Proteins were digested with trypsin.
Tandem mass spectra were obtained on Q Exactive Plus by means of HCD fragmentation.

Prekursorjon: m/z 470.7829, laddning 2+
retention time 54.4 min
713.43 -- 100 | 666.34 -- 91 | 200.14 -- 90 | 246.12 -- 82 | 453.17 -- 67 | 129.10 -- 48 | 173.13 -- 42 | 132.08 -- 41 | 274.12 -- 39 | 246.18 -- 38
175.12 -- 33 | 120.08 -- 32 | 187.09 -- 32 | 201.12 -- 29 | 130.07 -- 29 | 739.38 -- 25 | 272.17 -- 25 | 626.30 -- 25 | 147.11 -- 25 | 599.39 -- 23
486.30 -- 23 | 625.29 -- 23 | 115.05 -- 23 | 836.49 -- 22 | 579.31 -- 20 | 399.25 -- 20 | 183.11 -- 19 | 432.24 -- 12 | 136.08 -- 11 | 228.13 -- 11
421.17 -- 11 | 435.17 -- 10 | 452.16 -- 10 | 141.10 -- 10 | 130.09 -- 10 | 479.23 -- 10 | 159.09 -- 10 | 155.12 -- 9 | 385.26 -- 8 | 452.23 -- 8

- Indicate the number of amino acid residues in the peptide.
  8 residues.

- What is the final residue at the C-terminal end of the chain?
  Arginine, R.

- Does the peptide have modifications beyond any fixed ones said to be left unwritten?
  None to report.

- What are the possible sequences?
  NINLTIPR
Confidence: 99%

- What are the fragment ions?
  y1 at 175.12, a2 at 200.14, b2 at 228.13, y2 at 272.17, y3 at 385.26, y4 at 486.30, y5 at 599.39, y6 at 713.43

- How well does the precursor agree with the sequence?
  The error is +1.1 ppm, given a calculated m/z of 470.7824.

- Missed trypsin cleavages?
  There are none.

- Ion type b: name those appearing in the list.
  b2.